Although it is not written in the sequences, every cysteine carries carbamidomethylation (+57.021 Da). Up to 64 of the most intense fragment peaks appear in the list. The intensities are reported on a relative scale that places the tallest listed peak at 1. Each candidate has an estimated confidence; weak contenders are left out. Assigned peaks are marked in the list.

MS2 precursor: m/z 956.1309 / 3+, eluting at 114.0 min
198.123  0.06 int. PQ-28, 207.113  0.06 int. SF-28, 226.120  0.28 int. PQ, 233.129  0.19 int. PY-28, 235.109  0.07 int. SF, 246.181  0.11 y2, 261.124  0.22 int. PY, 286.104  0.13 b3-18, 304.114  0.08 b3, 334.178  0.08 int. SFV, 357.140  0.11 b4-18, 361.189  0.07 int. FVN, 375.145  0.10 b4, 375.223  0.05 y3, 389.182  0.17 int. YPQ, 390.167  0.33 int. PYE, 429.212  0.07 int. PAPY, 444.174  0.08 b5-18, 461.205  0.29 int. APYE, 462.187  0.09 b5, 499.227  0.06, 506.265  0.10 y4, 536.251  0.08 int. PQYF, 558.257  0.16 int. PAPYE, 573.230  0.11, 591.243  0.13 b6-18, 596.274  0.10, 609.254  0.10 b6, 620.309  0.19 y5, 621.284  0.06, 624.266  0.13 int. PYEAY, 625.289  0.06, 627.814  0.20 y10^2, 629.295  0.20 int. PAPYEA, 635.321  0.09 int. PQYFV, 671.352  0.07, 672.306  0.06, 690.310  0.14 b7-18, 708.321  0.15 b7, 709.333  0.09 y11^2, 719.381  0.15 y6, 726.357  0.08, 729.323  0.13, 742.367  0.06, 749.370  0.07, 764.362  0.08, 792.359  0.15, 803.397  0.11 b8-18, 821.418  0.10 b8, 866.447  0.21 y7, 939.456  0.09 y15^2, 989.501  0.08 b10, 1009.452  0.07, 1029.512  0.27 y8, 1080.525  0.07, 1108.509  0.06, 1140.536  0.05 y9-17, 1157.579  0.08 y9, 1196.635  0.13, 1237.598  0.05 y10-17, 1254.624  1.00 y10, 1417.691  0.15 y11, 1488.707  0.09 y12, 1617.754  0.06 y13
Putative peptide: SDTASFVLPAPYEAYPQYFVNMEVK [0.99]
PTMs: none
Elemental formula: C134H192N28O40S
Calculated mass: 2865.3571 Da
Error: +4.8 ppm
Share of listed intensity explained: 83%
Bonds covered: 19 of 24
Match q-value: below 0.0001
Order taken from the database: S1-T3, P9-A10, P11-Y12, V24-K25

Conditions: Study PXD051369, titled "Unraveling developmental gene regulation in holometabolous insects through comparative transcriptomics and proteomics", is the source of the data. The analysed material came from Bombyx mori. Conditions of this sample: material: whole animal; time: pupa, day 3 post-pupation; stage: pupa. The peptides come from proteins digested with trypsin. MS/MS on Orbitrap Exploris 480, fragmentation by HCD.